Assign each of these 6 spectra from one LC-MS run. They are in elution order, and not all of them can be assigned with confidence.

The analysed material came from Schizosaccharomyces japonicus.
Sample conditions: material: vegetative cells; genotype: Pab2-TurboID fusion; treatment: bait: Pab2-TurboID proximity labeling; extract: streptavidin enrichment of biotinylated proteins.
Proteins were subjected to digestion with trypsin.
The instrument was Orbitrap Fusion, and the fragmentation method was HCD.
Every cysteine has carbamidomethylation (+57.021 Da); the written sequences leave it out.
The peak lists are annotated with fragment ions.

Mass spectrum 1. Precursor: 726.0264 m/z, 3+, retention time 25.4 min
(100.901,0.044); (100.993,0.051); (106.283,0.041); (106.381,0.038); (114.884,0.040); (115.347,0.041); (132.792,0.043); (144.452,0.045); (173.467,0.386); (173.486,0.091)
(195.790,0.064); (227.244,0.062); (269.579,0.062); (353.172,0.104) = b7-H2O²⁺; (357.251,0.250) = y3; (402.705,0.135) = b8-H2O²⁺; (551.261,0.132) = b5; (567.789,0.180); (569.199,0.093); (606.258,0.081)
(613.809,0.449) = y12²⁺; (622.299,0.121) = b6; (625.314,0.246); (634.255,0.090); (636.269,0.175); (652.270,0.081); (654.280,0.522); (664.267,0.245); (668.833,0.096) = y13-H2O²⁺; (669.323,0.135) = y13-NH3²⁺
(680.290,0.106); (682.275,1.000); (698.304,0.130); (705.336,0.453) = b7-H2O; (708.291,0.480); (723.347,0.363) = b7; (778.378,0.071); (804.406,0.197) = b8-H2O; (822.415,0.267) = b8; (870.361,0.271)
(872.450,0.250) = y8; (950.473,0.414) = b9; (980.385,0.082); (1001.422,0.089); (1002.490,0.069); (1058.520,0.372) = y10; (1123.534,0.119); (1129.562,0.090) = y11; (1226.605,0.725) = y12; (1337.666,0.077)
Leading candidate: HVQADATVQPAGESNQADPLK [strong, 90%]
Modified residues: none
Monoisotopic mass: 2175.0556 Da
Taxon: Schizosaccharomyces japonicus

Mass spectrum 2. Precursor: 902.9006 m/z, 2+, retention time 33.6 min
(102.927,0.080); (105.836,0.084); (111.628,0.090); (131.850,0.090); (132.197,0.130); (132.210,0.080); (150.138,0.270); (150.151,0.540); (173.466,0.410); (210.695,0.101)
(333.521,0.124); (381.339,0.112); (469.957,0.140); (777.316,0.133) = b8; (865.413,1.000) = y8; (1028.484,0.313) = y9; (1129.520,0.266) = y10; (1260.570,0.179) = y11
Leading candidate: GSSNAQMTYPSFGSNTR [strong, 90%]
Modified residues: none
Monoisotopic mass: 1803.7846 Da
Taxon: Schizosaccharomyces japonicus

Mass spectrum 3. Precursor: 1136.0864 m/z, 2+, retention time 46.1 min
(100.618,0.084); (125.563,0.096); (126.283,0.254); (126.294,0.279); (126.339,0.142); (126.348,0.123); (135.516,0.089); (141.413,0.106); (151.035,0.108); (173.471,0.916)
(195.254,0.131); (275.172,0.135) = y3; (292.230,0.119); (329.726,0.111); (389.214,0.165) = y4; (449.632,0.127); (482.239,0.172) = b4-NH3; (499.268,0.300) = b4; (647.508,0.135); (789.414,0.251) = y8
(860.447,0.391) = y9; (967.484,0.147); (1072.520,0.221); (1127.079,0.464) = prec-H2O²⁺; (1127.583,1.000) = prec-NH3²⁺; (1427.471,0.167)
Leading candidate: KPLCPTETTAAAAVAASLENGAK [weak, 60%]; else none of these [weak, 40%]

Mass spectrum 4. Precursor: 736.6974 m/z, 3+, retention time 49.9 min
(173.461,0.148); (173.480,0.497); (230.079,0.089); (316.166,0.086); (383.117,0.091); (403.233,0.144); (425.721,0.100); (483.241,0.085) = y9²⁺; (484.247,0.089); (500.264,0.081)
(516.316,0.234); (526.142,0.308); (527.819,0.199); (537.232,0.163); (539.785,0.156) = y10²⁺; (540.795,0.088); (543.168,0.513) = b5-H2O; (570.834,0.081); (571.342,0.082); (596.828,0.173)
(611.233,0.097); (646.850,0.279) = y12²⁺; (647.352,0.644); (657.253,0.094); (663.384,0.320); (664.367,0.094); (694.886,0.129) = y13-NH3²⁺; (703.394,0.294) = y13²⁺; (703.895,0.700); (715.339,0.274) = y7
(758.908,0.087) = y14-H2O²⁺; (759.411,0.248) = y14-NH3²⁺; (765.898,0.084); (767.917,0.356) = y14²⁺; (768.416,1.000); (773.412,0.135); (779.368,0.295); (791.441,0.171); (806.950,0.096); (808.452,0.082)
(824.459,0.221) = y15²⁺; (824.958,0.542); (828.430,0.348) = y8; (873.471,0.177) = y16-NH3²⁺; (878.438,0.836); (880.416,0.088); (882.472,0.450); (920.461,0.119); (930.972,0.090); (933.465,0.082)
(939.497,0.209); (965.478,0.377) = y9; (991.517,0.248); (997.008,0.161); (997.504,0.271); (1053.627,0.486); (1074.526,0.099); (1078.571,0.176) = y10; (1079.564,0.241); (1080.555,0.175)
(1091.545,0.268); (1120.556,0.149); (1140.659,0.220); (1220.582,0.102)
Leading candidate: ESDNDLEITILHISEGHASK [strong, 90%]
Modified residues: none
Monoisotopic mass: 2207.0706 Da
Taxon: Schizosaccharomyces japonicus

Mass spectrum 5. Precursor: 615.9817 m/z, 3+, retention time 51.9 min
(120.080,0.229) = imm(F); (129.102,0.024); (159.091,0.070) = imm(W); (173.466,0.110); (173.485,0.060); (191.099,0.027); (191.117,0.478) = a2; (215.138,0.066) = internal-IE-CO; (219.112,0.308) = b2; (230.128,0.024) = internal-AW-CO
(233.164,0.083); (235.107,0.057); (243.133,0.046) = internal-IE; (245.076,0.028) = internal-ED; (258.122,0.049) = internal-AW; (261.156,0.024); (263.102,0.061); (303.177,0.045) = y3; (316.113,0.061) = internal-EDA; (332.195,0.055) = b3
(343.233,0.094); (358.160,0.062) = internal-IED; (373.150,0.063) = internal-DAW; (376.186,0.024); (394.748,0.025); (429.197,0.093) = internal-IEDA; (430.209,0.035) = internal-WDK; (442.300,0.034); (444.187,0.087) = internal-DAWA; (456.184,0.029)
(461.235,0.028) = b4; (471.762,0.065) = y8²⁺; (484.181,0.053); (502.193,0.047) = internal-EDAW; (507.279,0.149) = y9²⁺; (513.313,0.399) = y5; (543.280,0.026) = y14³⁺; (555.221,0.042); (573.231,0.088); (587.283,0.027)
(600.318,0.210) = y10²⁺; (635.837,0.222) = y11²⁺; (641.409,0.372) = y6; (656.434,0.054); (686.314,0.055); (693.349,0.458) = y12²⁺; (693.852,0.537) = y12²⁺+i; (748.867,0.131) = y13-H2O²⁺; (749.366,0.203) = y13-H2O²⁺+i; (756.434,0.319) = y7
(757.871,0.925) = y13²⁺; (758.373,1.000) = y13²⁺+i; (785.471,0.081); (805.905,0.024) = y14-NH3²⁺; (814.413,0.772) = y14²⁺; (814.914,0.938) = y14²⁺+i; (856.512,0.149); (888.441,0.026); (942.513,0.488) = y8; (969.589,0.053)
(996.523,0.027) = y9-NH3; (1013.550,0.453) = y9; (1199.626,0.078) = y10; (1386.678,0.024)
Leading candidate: AFIEDAWAWDKPIAGR [very strong, 99%]
Modified residues: none
Monoisotopic mass: 1844.9210 Da
Taxon: Schizosaccharomyces japonicus

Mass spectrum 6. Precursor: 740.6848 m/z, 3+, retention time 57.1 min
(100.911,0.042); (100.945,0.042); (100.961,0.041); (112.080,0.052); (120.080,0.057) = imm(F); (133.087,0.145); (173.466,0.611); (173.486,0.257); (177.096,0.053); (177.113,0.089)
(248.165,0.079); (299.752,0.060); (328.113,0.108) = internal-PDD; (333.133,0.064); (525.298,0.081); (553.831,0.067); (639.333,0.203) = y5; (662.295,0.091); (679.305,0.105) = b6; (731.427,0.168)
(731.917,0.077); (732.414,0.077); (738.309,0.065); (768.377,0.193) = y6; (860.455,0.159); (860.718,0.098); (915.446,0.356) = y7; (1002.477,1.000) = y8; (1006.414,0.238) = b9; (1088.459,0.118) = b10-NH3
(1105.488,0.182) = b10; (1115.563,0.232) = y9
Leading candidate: YNSLNSPDDVISFEDYITK [strong, 90%]
Modified residues: none
Monoisotopic mass: 2219.0270 Da
Taxon: Schizosaccharomyces japonicus